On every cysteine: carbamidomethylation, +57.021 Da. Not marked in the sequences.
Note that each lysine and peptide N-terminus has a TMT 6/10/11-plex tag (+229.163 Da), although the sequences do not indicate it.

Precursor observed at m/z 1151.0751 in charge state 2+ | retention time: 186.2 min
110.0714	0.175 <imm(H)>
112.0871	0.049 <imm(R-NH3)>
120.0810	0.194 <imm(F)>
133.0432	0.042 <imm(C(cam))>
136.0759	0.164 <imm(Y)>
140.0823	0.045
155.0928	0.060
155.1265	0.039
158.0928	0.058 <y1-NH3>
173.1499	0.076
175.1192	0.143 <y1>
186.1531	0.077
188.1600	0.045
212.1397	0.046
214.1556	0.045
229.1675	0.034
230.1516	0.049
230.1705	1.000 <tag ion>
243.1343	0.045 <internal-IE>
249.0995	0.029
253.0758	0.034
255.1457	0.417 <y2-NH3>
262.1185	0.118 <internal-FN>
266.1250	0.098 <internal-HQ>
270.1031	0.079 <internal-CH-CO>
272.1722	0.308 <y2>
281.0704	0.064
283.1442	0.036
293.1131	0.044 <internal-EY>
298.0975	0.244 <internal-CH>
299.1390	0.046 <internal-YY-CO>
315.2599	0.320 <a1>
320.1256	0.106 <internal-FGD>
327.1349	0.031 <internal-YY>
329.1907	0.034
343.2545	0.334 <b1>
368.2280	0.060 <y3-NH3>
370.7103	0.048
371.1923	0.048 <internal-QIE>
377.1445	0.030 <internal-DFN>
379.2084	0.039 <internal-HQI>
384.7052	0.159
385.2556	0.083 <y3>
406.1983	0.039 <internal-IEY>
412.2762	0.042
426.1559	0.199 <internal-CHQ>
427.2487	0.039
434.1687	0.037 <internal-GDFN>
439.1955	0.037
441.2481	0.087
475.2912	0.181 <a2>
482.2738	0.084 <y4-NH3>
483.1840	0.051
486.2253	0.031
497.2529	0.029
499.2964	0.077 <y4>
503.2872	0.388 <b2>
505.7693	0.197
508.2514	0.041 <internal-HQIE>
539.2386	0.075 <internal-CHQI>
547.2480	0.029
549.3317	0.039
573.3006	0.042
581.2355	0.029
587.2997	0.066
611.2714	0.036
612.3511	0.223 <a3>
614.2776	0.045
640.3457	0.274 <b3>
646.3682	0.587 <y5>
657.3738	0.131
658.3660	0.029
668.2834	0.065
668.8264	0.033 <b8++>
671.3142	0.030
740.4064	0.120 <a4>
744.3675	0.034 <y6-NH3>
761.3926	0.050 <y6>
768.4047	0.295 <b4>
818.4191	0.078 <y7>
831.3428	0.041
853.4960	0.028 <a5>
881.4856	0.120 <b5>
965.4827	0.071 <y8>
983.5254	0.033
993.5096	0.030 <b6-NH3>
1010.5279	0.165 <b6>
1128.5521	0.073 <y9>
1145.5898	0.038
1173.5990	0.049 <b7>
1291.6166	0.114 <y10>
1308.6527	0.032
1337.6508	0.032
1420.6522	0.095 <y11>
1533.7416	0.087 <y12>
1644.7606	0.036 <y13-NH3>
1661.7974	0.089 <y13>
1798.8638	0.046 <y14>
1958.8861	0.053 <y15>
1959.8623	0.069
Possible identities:
1. ICHQIEYYFGDFNLPR - 0.99
PTMs: only the fixed ones
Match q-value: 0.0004
Protein's organism: Mus musculus
Residues whose order the peaks leave open: none

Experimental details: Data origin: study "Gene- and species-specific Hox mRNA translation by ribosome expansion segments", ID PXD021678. Sample from Mus musculus. Digestion of the proteins employed trypsin. Fragment spectra were generated by HCD and measured on LTQ Orbitrap Elite.